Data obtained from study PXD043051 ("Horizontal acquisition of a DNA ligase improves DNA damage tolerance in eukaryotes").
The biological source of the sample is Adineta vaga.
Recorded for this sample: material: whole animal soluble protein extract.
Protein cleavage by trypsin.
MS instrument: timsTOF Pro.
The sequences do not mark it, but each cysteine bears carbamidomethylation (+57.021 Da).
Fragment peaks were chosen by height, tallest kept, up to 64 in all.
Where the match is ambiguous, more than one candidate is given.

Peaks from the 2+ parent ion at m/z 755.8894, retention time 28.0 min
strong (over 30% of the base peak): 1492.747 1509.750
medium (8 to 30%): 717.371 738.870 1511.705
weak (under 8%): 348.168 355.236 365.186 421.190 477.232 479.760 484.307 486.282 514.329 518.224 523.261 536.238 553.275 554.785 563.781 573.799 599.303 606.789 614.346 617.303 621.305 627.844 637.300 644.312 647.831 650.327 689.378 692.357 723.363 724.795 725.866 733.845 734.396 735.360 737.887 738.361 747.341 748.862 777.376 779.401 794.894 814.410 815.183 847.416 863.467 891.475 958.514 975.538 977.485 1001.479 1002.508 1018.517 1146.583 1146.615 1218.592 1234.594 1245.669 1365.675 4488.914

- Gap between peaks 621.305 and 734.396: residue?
  Here the gap is 113.091, a match for leucine or isoleucine (L/I) with its residue mass of 113.084.

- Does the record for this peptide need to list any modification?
  No, none to report.

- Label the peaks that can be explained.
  [(348.168, "b3-NH3"), (365.186, "b3"), (479.760, "b8-NH3++"), (518.224, "y4-H2O"), (536.238, "y4"), (573.799, "y9++"), (621.305, "b5"), (717.371, "b6-NH3"), (734.396, "b6"), (777.376, "y6"), (958.514, "b8-NH3"), (975.538, "b8"), (1001.479, "y8-NH3"), (1018.517, "y8"), (1146.583, "y9"), (1218.592, "b10-NH3"), (1245.669, "y10"), (1365.675, "y11-NH3")]

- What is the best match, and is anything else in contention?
  QHVQQLQLMEEK, probability 99%

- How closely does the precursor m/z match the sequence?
  From the calculated m/z, 755.8878, an error of +2.2 ppm follows.

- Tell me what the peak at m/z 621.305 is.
  m/z 621.305 is assigned as b5, that is, the first 5 residues (QHVQQ), charge 1+.

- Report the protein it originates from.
  protein-tyrosine-phosphatase (EDS130_LOCUS16825, A0A814JJS6, Adineta ricciae), residues 106 to 117; number of other genes with the same peptide: 2.